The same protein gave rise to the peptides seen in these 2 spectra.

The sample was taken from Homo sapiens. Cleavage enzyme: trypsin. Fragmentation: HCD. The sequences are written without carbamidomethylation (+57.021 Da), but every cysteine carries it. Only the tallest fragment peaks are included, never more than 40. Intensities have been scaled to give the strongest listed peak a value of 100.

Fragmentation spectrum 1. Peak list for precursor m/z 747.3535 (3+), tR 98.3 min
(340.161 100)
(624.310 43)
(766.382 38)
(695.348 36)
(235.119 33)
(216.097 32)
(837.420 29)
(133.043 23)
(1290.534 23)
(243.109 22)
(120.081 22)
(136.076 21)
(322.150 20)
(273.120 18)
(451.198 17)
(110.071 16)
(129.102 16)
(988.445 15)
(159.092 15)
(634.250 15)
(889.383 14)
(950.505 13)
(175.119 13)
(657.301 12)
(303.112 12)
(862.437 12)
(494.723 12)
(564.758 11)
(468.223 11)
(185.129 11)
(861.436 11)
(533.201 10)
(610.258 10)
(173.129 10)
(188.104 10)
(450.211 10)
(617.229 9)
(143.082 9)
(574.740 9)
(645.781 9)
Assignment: NTGMETPTGVCAALAAAGVQPHS (99%)
Interpreted peaks:
  110.071 imm(H)
  133.043 imm(C(cam))
  143.082 internal AA
  185.129 internal AL
  188.104 a2+
  216.097 b2+
  235.119 internal PH
  243.109 y2+
  273.120 b3+
  303.112 internal CAA
  322.150 y3-H2O+
  340.161 y3+
  450.211 y4-H2O+
  451.198 y4-NH3+
  468.223 y4+
  533.201 b5+
  617.229 b6-NH3+
  624.310 y6+
  634.250 b6+
  695.348 y7+
  766.382 y8+
  837.420 y9+
  889.383 b9+
  950.505 y10+
  988.445 b10+
  1290.534 b13+

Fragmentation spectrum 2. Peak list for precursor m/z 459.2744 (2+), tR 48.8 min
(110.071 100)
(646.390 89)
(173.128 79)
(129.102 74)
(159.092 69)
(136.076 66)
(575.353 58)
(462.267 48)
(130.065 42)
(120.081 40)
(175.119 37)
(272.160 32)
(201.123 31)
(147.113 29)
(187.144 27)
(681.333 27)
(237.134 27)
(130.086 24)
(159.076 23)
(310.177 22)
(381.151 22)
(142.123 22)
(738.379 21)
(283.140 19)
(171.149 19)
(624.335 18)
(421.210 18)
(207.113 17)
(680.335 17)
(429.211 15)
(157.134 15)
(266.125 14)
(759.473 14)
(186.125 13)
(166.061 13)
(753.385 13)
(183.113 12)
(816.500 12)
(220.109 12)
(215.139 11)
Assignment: TGLALSSLR (99%)
Interpreted peaks:
  159.076 b2+
  175.119 y1+
  272.160 b3+
  462.267 y4+
  575.353 y5+
  646.390 y6+
  759.473 y7+
  816.500 y8+

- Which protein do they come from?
  Monocyte differentiation antigen CD14 (CD14, P08571).

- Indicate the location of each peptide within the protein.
  TGLALSSLR (140-148), NTGMETPTGVCAALAAAGVQPHS (231-253).

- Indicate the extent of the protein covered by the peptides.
  The coverage comes to 32 of 375 residues, or 9%.